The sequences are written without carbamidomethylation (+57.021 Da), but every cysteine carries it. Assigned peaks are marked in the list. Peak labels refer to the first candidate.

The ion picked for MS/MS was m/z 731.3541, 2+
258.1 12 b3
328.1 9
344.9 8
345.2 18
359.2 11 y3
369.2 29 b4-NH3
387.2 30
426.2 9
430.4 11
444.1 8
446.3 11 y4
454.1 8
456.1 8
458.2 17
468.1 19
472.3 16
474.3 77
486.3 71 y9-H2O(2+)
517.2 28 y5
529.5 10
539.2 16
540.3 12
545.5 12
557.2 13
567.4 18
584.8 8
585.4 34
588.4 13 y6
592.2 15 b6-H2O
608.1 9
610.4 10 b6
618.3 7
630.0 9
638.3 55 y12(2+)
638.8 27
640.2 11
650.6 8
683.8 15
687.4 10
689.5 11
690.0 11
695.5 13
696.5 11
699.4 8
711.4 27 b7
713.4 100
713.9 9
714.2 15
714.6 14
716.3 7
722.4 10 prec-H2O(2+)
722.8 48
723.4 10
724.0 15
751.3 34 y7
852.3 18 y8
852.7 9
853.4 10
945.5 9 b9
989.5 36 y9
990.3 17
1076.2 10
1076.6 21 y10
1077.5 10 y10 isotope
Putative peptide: SVAQSHTYAASSPR
Reliability: high
Modifications: none; Formula: C61H96N20O22; Calculated mass: 1460.7008 Da; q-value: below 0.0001; Observed mass: 1460.694 Da; Residues the ladder does not order: S1-V2, S12-R14

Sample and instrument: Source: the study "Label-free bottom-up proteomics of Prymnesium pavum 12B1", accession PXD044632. The biological material was derived from Prymnesium parvum. The sample: strain: 12B1; material: lyophilized cell pellet; extract: tryptic peptides (urea/SDS lysate). Digestion was done with trypsin. The fragmentation method was CID, and the measurements were made on Orbitrap Fusion. Low-resolution MS/MS; allow 0.5 m/z on fragment masses.